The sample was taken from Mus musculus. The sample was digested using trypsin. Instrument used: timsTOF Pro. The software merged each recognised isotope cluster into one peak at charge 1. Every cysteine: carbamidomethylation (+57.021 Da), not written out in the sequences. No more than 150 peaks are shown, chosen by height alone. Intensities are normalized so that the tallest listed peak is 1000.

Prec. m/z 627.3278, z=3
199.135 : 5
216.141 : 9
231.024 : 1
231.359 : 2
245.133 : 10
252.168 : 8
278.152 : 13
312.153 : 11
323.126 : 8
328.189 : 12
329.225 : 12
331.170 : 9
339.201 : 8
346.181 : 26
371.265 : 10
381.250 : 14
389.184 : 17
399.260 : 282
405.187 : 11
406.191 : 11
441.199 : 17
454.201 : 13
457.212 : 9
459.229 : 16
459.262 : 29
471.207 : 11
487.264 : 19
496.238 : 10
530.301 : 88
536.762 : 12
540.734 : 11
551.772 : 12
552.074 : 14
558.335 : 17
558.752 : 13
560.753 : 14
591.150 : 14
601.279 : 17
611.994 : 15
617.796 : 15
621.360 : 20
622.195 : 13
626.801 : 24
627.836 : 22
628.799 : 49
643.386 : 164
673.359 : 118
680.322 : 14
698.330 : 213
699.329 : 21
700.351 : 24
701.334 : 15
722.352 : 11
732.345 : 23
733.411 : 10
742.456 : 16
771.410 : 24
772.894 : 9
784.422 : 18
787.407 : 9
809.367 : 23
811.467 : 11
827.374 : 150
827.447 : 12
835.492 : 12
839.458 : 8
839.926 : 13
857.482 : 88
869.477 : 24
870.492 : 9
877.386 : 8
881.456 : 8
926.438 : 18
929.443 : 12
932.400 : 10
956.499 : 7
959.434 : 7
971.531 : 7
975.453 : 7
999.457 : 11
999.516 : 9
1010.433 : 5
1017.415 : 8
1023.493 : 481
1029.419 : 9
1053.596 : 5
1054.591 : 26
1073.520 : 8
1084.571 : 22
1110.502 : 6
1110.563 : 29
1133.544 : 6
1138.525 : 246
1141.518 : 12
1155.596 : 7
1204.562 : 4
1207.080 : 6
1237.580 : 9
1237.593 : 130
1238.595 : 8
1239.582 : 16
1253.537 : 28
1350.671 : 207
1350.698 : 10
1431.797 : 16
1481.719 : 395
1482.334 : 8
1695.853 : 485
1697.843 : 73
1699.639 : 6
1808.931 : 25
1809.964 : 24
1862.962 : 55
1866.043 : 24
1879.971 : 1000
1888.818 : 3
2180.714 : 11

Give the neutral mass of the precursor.
Evaluating 3 × (m/z − 1.00728) gives 1878.962 Da.

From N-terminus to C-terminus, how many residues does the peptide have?
Its length is 16 residues.

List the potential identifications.
  ALK[hydroxyisobutyryl]MIVDPVEPHGEMK (0.90)

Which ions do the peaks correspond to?
y2 = 278.152; y5 = 601.279; y6 = 698.330; y7 = 827.374; y8 = 926.438; y9 = 1023.493; y10 = 1138.525; y11 = 1237.593; y12 = 1350.671; y13 = 1481.719; y14 = 1695.853; y15 = 1808.931; b3 = 399.260; b4 = 530.301; b5 = 643.386; b6 = 742.456; b7 = 857.482; b9 = 1053.596; y3-H2O = 389.184; y6-H2O = 680.322; y7-H2O = 809.367; y7-H2O++ = 405.187; y10-H2O++ = 560.753; b3-H2O = 381.250; a3 = 371.265; prec = 1879.971; internal MI = 245.133; internal IVD = 328.189; internal K[hydroxyisobutyryl]M = 346.181; internal DPVE = 441.199; internal MIVD = 459.229; internal LK[hydroxyisobutyryl]M = 459.262; internal K[hydroxyisobutyryl]MIV = 558.335; y6 isotope = 699.329; y11 isotope = 1238.595

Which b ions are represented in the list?
b3, b4, b5, b6, b7 and b9.

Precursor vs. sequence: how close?
That is an error of +1.7 ppm, since the calculated m/z is 627.3267.

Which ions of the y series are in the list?
y2, y5, y6, y7, y8, y9, y10, y11, y12, y13, y14 and y15.

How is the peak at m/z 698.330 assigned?
m/z 698.330 is due to y6, that is, the last 6 residues (PHGEMK), charge 1+.